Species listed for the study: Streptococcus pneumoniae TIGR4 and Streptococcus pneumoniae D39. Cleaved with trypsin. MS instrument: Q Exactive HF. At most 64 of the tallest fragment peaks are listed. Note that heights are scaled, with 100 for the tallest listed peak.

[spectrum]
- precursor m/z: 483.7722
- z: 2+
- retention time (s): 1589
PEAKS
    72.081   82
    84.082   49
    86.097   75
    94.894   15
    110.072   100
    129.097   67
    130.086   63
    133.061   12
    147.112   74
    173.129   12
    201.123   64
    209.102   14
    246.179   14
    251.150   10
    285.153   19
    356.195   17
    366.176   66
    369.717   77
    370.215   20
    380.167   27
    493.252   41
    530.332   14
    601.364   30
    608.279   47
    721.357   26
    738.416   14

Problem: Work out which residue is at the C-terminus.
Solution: Lysine, symbol K.

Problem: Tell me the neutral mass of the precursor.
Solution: 965.530 Da, where the mass equals 2 times (m/z − 1.00728).

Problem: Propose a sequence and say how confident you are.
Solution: DLHAGNLVK
Estimated probability: 99%

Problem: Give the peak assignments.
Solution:
147.112 → y1
246.179 → y2
530.332 → y5
601.364 → y6
738.416 → y7
369.717 → y7^2
366.176 → b3
608.279 → b6
721.357 → b7
130.086 → y1-17
201.123 → a2
209.102 → int(HA)
251.150 → int(LH)
285.153 → int(GNL)
380.167 → int(HAGN)
72.081 → imm V
84.082 → imm K-17
86.097 → imm L/I
110.072 → imm H